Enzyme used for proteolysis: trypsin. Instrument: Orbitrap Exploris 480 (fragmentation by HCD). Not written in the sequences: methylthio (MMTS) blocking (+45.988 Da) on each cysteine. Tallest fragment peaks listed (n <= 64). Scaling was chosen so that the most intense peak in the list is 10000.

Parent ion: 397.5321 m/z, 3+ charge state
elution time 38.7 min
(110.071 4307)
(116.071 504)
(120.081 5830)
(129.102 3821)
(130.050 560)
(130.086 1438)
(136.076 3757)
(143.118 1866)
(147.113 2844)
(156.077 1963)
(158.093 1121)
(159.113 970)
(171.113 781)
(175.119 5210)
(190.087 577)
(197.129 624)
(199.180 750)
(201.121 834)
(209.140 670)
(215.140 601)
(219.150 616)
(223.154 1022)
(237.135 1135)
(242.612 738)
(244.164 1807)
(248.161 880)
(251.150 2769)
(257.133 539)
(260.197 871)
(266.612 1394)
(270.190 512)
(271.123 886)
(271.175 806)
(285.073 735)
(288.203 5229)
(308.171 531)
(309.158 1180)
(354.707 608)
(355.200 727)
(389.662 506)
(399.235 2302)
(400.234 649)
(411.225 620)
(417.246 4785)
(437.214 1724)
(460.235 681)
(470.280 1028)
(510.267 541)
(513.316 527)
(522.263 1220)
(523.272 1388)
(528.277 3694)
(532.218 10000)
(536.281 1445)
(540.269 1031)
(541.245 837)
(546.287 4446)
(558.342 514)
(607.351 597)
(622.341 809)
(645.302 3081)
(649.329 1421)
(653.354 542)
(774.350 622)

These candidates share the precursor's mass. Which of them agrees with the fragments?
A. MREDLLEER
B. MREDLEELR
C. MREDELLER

B, peptide MREDLEELR. Match counts for b and y ions: 5 for A, 8 for B and 5 for C.

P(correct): 99%
Assigned peaks:
ion	m/z
y1-NH3	158.093
y1	175.119
b4 2+	266.612
y2-H2O	270.190
b2-NH3	271.123
y2-NH3	271.175
y2	288.203
y3-H2O	399.235
y3	417.246
y4-H2O	528.277
b4	532.218
y4	546.287
b5	645.302
b6	774.350